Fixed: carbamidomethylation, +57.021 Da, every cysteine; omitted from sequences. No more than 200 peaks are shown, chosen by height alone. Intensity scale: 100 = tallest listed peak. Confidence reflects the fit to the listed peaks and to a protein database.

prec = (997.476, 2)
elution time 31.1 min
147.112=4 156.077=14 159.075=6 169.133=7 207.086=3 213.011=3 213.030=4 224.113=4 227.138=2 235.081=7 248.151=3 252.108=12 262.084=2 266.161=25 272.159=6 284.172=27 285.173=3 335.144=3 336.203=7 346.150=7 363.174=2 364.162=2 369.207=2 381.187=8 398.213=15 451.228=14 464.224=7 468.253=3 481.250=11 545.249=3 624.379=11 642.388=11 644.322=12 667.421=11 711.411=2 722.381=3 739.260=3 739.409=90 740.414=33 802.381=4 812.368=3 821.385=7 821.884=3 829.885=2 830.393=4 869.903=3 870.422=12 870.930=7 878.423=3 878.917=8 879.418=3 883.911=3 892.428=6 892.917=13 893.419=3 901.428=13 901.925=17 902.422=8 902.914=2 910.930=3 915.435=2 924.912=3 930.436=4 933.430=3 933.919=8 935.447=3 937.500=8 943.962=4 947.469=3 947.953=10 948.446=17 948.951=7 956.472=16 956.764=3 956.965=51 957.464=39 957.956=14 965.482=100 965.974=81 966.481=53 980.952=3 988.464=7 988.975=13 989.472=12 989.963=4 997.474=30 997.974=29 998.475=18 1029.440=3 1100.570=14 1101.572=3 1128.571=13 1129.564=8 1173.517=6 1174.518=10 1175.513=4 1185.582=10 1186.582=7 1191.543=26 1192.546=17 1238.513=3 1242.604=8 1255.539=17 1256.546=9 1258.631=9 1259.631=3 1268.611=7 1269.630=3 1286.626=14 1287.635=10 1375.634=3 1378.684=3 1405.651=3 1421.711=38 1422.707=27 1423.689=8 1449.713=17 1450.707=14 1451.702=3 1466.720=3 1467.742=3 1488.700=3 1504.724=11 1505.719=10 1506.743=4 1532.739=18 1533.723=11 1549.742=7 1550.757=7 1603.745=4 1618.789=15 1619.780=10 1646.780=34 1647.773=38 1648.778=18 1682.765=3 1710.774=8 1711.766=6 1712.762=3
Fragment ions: 147.112 [y1 +K], 284.172 [y2 +H], 1029.440 [y8], 1255.539 [y10 +PE], 159.075 [b2 +TG], 272.159 [b3 +L], 369.207 [b4 +P], 624.379 [b6 +VR], 739.409 [b7 +D], 1128.571 [b10 +PEY], 1185.582 [b11 +G], 1286.626 [b12 +T], 1710.774 [b15 +RMD(+21.98)], 266.161 [y2-H2O], 1238.513 [y10-NH3], 722.381 [b7-NH3], 1268.611 [b12-H2O], 711.411 [a7], 1100.570 [a10], 1258.631 [a12], 988.464 [precursor-H2O^2], 988.975 [precursor-NH3^2], 997.474 [precursor^2], 468.253 [internal PVRD], 285.173 [y2 isotope], 740.414 [b7 isotope], 989.472 [precursor-NH3^2 isotope], 997.974 [precursor^2 isotope], 998.475 [precursor^2 2nd isotope], 1101.572 [a10 isotope], 1186.582 [b11 isotope], 1256.546 [y10 isotope], 1259.631 [a12 isotope], 1287.635 [b12 isotope], 1711.766 [b15 isotope], 1712.762 [b15 2nd isotope]
Match: TGLPVRDPEYGTRMDHK plus a sodium ion in place of a proton (+21.982 Da), site not determined, fairly confident
Precursor neutral mass: 1992.937 Da

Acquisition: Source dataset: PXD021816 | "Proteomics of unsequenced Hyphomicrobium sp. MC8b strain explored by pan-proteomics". The specimen is from Hyphomicrobium sp. MC8b. Recorded for this sample: strain: MC8b; material: cells; medium: mineral minimal medium; time: exponential phase; genome: PRJEB40967. Enzyme: trypsin. The instrument in this experiment was Q Exactive HF.